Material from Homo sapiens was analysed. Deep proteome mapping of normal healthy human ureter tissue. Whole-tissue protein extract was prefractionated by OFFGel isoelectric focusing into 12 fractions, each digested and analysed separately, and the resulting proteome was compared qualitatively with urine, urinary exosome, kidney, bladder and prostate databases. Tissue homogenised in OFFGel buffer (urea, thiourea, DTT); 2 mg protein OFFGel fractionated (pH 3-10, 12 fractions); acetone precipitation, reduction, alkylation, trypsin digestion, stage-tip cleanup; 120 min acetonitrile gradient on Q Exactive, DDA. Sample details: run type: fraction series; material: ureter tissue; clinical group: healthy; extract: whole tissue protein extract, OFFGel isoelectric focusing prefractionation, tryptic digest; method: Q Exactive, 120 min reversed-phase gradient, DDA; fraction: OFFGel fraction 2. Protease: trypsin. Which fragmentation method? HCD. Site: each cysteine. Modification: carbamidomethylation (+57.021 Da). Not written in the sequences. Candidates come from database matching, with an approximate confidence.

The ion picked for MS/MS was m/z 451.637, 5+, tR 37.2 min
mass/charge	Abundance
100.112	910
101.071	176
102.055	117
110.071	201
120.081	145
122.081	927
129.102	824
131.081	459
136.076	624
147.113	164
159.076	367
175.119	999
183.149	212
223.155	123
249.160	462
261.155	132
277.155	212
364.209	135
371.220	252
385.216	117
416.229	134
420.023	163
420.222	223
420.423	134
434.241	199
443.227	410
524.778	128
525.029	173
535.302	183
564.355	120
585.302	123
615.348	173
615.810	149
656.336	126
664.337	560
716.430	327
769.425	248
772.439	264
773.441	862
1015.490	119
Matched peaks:
  147.113 y1 +K
  261.155 y2 +N
  131.081 y2(2+)
  615.348 y5 +PKE
  769.425 y7 +GP
  385.216 y7(2+)
  1015.490 y9 +DM
  615.810 y11(2+) +SK
  664.337 y12(2+) +P
  443.227 y12(3+)
  420.023 y19(5+)
  159.076 b2 +AS
  249.160 b5(2+) +PIK
  129.102 y1-H2O
  420.222 b8-NH3(2+)
  585.302 internal-PIKMD
  102.055 immonium E
Leading candidate: ASPIKMDLAPSKDMGPPKENK (90%)
Molecular formula: C97H164N26O31S2; Monoisotopic mass: 2253.1497 Da; Intensity explained: 39%; Backbone bonds with an ion: 9 of 20; Species: Homo sapiens; Precursor neutral mass: 2253.149 Da; Residues the ladder does not order: A1-S2, P3-K5, M6-A9, S11-K12, D13-M14, G15-P16, P17-E19